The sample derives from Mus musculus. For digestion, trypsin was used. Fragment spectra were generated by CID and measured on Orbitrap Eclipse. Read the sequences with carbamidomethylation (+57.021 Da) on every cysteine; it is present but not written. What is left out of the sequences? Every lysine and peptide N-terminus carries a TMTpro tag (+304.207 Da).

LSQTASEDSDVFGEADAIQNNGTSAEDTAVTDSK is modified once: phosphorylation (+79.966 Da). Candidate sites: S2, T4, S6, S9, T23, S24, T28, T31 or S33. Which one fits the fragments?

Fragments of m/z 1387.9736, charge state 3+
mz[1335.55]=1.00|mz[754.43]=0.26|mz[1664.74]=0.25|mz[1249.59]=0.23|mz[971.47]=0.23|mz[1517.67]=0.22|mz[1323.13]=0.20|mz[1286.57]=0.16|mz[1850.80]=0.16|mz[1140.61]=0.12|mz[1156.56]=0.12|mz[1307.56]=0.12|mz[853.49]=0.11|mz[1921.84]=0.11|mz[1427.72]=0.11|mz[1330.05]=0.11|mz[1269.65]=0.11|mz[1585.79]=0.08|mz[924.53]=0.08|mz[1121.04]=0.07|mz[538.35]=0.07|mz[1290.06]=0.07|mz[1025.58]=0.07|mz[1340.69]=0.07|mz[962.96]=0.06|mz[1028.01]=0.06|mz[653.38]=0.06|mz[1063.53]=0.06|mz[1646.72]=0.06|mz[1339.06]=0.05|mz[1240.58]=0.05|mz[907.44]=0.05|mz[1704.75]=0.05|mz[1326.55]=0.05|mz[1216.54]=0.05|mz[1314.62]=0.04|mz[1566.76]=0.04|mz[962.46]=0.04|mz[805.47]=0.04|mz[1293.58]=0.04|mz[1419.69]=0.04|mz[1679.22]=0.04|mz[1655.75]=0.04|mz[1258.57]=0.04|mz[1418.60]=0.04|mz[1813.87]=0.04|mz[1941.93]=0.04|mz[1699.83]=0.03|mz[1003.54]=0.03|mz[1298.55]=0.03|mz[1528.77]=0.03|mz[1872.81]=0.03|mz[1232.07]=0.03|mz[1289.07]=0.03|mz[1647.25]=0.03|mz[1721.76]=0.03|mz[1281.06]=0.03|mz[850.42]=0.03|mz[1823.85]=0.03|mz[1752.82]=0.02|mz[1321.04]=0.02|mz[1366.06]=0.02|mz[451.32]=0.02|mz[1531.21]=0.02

The modification is placed on S6, which gives LSQTAS(ph)EDSDVFGEADAIQNNGTSAEDTAVTDSK. The assignment to S6 agrees with b5 at 805.47 and y29++ at 1679.22, while the assignment to T4 does not. The evidence from b8 at 1216.54 and y27++ at 1531.21 fits S6 and not S9. The observation of b5 at 805.47 and y29++ at 1679.22 is consistent with S6 and inconsistent with S2.

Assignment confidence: 90%
Other candidates: LSQTASEDS(ph)DVFGEADAIQNNGTSAEDTAVTDSK (5%)
Fragment ions (top candidate): 451.32 [y1], 538.35 [y2], 653.38 [y3], 754.43 [y4], 853.49 [y5], 924.53 [y6], 1025.58 [y7], 1140.61 [y8], 1269.65 [y9], 1340.69 [y10], 1427.72 [y11], 1528.77 [y12], 1585.79 [y13], 1699.83 [y14], 850.42 [y14++], 1813.87 [y15], 907.44 [y15++], 1941.93 [y16], 971.47 [y16++], 1028.01 [y17++], 1063.53 [y18++], 1121.04 [y19++], 1156.56 [y20++], 1249.59 [y22++], 1323.13 [y23++], 1531.21 [y27++], 1679.22 [y29++], 1872.81 [y33++], 805.47 [b5], 1216.54 [b8], 1418.60 [b10], 1517.67 [b11], 1664.74 [b12], 1721.76 [b13], 1850.80 [b14], 1921.84 [b15], 962.46 [y16-H2O++], 962.96 [y16-NH3++], 1240.58 [y22-H2O++], 1314.62 [y23-NH3++], 1003.54 [b7-H3PO4], 1419.69 [b11-H3PO4], 1566.76 [b12-H3PO4], 1646.72 [b12-H2O], 1704.75 [b13-NH3], 1752.82 [b14-H3PO4], 1823.85 [b15-H3PO4]